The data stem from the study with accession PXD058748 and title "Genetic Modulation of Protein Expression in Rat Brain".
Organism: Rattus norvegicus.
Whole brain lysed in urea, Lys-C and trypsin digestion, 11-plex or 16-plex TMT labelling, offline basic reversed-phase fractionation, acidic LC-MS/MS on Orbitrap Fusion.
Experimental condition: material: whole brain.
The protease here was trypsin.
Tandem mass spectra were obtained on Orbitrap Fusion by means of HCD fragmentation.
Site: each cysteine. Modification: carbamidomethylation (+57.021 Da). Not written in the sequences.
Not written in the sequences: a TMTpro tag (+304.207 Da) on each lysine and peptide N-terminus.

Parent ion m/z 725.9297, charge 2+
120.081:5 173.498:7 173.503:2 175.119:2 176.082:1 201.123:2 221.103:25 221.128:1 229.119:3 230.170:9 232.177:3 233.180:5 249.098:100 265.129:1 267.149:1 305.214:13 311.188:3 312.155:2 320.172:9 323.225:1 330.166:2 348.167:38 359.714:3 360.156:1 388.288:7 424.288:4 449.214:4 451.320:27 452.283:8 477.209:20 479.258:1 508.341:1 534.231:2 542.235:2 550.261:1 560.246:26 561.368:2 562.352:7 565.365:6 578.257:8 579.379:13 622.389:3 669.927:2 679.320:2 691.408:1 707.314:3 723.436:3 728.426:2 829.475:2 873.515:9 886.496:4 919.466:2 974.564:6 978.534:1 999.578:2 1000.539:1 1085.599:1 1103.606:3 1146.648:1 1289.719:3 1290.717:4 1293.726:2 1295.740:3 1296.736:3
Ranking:
- FGITGYGK	low
- FIGTGYGK	very low
- FGITYGGK	very low
These differ by one swap of neighbours.
Fragment annotation (top candidate): imm F = 120.081; cleaved tag = 305.214; a1 = 424.288; y1 = 451.320; b1 = 452.283; y2 = 508.341; b3 = 622.389; b4 = 723.436; y4 = 728.426; y5 = 829.475; y7 = 999.578; b7 = 1000.539